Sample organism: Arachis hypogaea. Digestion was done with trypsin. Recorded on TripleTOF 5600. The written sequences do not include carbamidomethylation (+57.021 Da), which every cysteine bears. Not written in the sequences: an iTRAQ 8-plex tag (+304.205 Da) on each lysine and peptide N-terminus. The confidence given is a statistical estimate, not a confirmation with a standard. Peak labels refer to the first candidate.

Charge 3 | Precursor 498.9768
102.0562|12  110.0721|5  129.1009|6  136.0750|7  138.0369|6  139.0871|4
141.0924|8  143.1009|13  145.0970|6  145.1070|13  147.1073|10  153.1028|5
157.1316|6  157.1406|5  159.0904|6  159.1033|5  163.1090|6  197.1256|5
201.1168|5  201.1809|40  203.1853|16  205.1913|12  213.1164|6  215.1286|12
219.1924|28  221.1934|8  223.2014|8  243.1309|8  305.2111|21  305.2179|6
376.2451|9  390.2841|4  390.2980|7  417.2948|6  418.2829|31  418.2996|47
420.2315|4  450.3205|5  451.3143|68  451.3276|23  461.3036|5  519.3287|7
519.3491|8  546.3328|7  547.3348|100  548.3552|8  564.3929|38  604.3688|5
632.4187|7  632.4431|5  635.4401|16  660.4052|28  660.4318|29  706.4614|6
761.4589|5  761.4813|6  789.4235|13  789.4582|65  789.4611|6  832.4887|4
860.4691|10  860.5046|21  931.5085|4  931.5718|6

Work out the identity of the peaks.
451.3143 → y1 +K
564.3929 → y2 +L
635.4401 → y3 +A
706.4614 → y4 +A
418.2996 → b1 +L
547.3348 → b2 +E
660.4318 → b3 +L
789.4611 → b4 +E
860.5046 → b5 +A
931.5718 → b6 +A
390.2980 → a1
519.3491 → a2
632.4187 → a3
761.4589 → a4
102.0562 → imm(E)
305.2111 → intact tag

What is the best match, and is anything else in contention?
LELEAALK
Est. probability: 99%

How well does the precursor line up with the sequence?
m/z calculated: 498.9832. Resulting error: -12.9 ppm.